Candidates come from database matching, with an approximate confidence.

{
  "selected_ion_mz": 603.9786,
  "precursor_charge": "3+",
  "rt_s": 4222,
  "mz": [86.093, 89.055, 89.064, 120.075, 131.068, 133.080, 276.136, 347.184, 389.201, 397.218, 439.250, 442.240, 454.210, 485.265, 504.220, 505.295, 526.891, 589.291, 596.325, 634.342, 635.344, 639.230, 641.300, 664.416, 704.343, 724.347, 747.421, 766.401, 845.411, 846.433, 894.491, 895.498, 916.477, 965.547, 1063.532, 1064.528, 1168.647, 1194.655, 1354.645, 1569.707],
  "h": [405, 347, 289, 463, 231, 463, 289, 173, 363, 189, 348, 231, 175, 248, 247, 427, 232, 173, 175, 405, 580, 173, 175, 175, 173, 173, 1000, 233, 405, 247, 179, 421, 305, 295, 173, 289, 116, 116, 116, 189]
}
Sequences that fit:
1. MFQPLLDAFIESASIK	very likely
Molecular formula: C84H132N18O24S; Calculated mass: 1808.9383 Da; Error: -13.4 ppm; Explained intensity: 30%; Bond coverage: 6 of 15; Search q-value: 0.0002; Stretches of unproven order: M1-P4, L5-D7, S12-K16
Assignments:
504.220 b4
505.295 y5
634.342 y6
747.421 y7
845.411 b7
894.491 y8
916.477 b8
965.547 y9
1063.532 b9

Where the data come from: Protease: trypsin.